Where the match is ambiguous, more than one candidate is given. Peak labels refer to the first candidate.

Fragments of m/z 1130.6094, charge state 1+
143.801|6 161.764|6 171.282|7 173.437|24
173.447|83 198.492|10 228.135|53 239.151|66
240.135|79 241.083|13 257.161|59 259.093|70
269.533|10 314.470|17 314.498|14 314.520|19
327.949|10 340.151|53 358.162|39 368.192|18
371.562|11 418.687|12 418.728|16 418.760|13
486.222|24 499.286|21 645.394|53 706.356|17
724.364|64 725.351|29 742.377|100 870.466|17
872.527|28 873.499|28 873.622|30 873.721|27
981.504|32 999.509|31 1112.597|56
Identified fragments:
645.394 → y5
872.527 → y7 +VQ
259.093 → b2 +EE
358.162 → b3 +V
486.222 → b4 +Q
742.377 → b6 +KQ
870.466 → b7 +K
999.509 → b8 +E
499.286 → y4-H2O
724.364 → b6-H2O
725.351 → b6-NH3
981.504 → b8-H2O
1112.597 → precursor-H2O
228.135 → VQ internal
257.161 → QK internal
Sequences that fit: {"EEVQKQKEL": "99%"}
Modified residues: none | Chemical formula: C48H83N13O18 | Calculated monoisotopic mass: 1129.5979 Da | Precursor mass error: +3.7 ppm | Cleavages seen: 6 of 8 | Organism: Homo sapiens | Precursor neutral mass: 1129.602 Da | Residues the ladder does not order: K5-Q6

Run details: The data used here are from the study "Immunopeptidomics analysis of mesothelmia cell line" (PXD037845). Material from Homo sapiens was analysed. The experiment did not involve protease digestion of the sample. The measurements were made on Orbitrap Fusion.